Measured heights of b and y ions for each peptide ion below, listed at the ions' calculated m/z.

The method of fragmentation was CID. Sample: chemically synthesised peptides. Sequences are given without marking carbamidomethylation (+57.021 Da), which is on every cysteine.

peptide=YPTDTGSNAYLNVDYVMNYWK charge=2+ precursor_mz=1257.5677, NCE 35
- mass=477.198;height=70 "b4"
- mass=496.255;height=90 "y3"
- mass=578.246;height=60 "b5"
- mass=610.298;height=170 "y4"
- mass=635.267;height=30 "b6"
- mass=666.308;height=20 "y10^2"
- mass=722.299;height=50 "b7"
- mass=741.339;height=380 "y5"
- mass=804.382;height=20 "y12^2"
- mass=836.342;height=70 "b8"
- mass=840.407;height=280 "y6"
- mass=896.922;height=10 "y14^2"
- mass=907.379;height=110 "b9"
- mass=940.438;height=20 "y15^2"
- mass=968.949;height=30 "y16^2"
- mass=1003.471;height=749 "y7"
- mass=1019.472;height=60 "y17^2"
- mass=1070.443;height=140 "b10"
- mass=1076.986;height=20 "y18^2"
- mass=1118.498;height=859 "y8"
- mass=1127.510;height=30 "y19^2"
- mass=1176.036;height=210 "y20^2"
- mass=1183.527;height=220 "b11"
- mass=1217.566;height=430 "y9"
- mass=1297.570;height=140 "b12"
- mass=1331.609;height=999 "y10"
- mass=1396.638;height=230 "b13"
- mass=1444.693;height=919 "y11"
- mass=1511.665;height=440 "b14"
- mass=1607.756;height=699 "y12"
- mass=1674.728;height=90 "b15"
- mass=1678.793;height=270 "y13"
- mass=1773.797;height=160 "b16"
- mass=1792.836;height=190 "y14"
- mass=1879.868;height=100 "y15"
- mass=1904.837;height=50 "b17"
- mass=1936.890;height=220 "y16"

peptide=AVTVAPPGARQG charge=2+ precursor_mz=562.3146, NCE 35
- mass=272.160;height=40 "b3"
- mass=341.685;height=90 "y7^2"
- mass=360.199;height=10 "y3"
- mass=371.229;height=50 "b4"
- mass=377.204;height=20 "y8^2"
- mass=442.266;height=280 "b5"
- mass=477.262;height=120 "y10^2"
- mass=524.799;height=10 "b11^2"
- mass=539.319;height=10 "b6"
- mass=585.310;height=30 "y6"
- mass=682.363;height=999 "y7"
- mass=753.400;height=180 "y8"
- mass=852.469;height=30 "y9"
- mass=953.516;height=20 "y10"

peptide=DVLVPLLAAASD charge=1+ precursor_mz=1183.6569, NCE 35
- mass=547.272;height=20 "y6"
- mass=637.392;height=20 "b6"
- mass=750.476;height=130 "b7"
- mass=757.409;height=460 "y8"
- mass=821.513;height=220 "b8"
- mass=856.477;height=80 "y9"
- mass=892.550;height=460 "b9"
- mass=963.587;height=999 "b10"
- mass=969.562;height=40 "y10"
- mass=1050.619;height=659 "b11"

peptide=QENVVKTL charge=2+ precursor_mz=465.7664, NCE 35
- mass=233.150;height=375 "y2"
- mass=258.108;height=125 "b2"
- mass=361.245;height=999 "y3"
- mass=400.219;height=375 "b7^2"
- mass=460.313;height=62 "y4"
- mass=559.381;height=62 "y5"
- mass=570.288;height=187 "b5"
- mass=673.424;height=187 "y6"
- mass=698.383;height=187 "b6"
- mass=799.431;height=125 "b7"

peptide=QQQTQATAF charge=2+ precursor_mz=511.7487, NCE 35
- mass=166.086;height=599 "y1"
- mass=237.123;height=466 "y2"
- mass=338.171;height=333 "y3"
- mass=385.183;height=466 "b3"
- mass=409.208;height=266 "y4"
- mass=486.231;height=67 "b4"
- mass=537.267;height=67 "y5"
- mass=614.289;height=399 "b5"
- mass=638.314;height=133 "y6"
- mass=685.326;height=599 "b6"
- mass=786.374;height=866 "b7"
- mass=857.411;height=999 "b8"
- mass=894.432;height=333 "y8"

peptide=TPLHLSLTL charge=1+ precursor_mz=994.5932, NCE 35
- mass=433.266;height=70 "y4"
- mass=449.251;height=80 "b4"
- mass=546.350;height=30 "y5"
- mass=562.335;height=280 "b5"
- mass=649.367;height=130 "b6"
- mass=683.409;height=400 "y6"
- mass=762.451;height=709 "b7"
- mass=796.493;height=100 "y7"
- mass=863.499;height=999 "b8"
- mass=893.545;height=30 "y8"

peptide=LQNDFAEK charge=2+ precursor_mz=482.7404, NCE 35
- mass=147.113;height=50 "y1"
- mass=242.150;height=260 "b2"
- mass=276.155;height=40 "y2"
- mass=347.193;height=40 "y3"
- mass=356.193;height=20 "b3"
- mass=426.198;height=180 "y7^2"
- mass=471.220;height=60 "b4"
- mass=494.261;height=60 "y4"
- mass=609.288;height=60 "y5"
- mass=618.288;height=10 "b5"
- mass=689.325;height=20 "b6"
- mass=723.331;height=999 "y6"
- mass=818.368;height=50 "b7"
- mass=851.389;height=70 "y7"

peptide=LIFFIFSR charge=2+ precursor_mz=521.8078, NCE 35
- mass=175.119;height=40 "y1"
- mass=227.175;height=280 "b2"
- mass=262.151;height=50 "y2"
- mass=374.244;height=100 "b3"
- mass=408.724;height=160 "y6^2"
- mass=409.219;height=270 "y3"
- mass=465.266;height=180 "y7^2"
- mass=634.396;height=110 "b5"
- mass=669.372;height=180 "y5"
- mass=781.465;height=70 "b6"
- mass=816.440;height=999 "y6"
- mass=868.497;height=20 "b7"

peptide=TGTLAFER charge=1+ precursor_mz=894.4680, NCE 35
- mass=304.162;height=230 "y2"
- mass=373.208;height=256 "b4"
- mass=444.245;height=794 "b5"
- mass=451.230;height=205 "y3"
- mass=522.267;height=768 "y4"
- mass=591.314;height=538 "b6"
- mass=635.351;height=692 "y5"
- mass=720.356;height=768 "b7"
- mass=736.399;height=999 "y6"
- mass=793.420;height=589 "y7"

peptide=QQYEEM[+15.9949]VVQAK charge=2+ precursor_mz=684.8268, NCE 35
- mass=218.150;height=250 "y2"
- mass=346.208;height=749 "y3"
- mass=420.188;height=375 "b3"
- mass=445.277;height=874 "y4"
- mass=544.345;height=500 "y5"
- mass=556.768;height=749 "y9^2"
- mass=691.381;height=375 "y6"
- mass=820.423;height=999 "y7"
- mass=949.466;height=500 "y8"
- mass=1112.529;height=500 "y9"

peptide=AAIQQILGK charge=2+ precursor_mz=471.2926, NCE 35
- mass=143.081;height=20 "b2"
- mass=147.113;height=60 "y1"
- mass=204.134;height=380 "y2"
- mass=256.166;height=120 "b3"
- mass=279.684;height=10 "y5^2"
- mass=317.218;height=200 "y3"
- mass=343.713;height=60 "y6^2"
- mass=384.224;height=80 "b4"
- mass=400.255;height=999 "y7^2"
- mass=430.302;height=150 "y4"
- mass=435.774;height=90 "y8^2"
- mass=512.283;height=80 "b5"
- mass=558.361;height=270 "y5"
- mass=625.367;height=160 "b6"
- mass=686.420;height=480 "y6"
- mass=738.451;height=470 "b7"
- mass=795.472;height=120 "b8"
- mass=799.504;height=170 "y7"

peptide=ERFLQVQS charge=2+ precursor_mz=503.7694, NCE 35
- mass=234.108;height=90 "y2"
- mass=286.151;height=50 "b2"
- mass=333.177;height=100 "y3"
- mass=337.685;height=10 "b5^2"
- mass=387.219;height=160 "b6^2"
- mass=433.219;height=20 "b3"
- mass=439.248;height=50 "y7^2"
- mass=451.248;height=999 "b7^2"
- mass=461.235;height=60 "y4"
- mass=546.303;height=100 "b4"
- mass=674.362;height=260 "b5"
- mass=721.388;height=40 "y6"
- mass=773.430;height=240 "b6"
- mass=901.489;height=30 "b7"